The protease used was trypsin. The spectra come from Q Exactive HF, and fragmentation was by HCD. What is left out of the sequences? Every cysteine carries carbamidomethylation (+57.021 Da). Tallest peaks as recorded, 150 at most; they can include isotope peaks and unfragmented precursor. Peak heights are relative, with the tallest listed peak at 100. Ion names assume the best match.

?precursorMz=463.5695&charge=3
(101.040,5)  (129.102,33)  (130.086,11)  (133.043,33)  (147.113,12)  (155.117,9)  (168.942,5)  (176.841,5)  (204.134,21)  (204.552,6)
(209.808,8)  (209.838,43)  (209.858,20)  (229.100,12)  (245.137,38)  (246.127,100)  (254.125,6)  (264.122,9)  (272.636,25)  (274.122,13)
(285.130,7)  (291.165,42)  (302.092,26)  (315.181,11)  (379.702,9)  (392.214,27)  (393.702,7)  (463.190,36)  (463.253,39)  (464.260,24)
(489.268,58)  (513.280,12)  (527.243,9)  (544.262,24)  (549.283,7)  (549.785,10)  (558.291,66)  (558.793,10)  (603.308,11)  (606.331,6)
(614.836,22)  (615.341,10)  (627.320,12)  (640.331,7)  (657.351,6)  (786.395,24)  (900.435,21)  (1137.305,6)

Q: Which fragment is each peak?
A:
147.113,y1
204.134,y2
291.165,y3
392.214,y4
489.268,y5
245.137,y5^2
603.308,y6
558.291,y10^2
614.836,y11^2
274.122,b2
544.262,b4
272.636,b4^2
657.351,b5
786.395,b6
393.702,b6^2
900.435,b7
129.102,y1-H2O
130.086,y1-NH3
549.283,y10-H2O^2
549.785,y10-NH3^2
606.331,y11-NH3^2
527.243,b4-NH3
264.122,b4-NH3^2
640.331,b5-NH3
133.043,a1
246.127,a2
513.280,internal NRLE
558.793,y10^2 M+1
615.341,y11^2 M+1

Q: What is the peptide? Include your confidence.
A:
1) CLNRLENPTSGK (99%)

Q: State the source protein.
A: Peptide ABC transporter ATP-binding protein (BSQ49_09250, A0A3Q8CME6, Liquorilactobacillus hordei), residues 50 to 61.

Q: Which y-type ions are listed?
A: y1, y2, y3, y4, y5, y6, y10 and y11.

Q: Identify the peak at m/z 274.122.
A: The ion at m/z 274.122 is b2, corresponding to the first 2 residues (CL), charge 1+.

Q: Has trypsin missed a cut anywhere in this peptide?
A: 1 left uncut: after R4.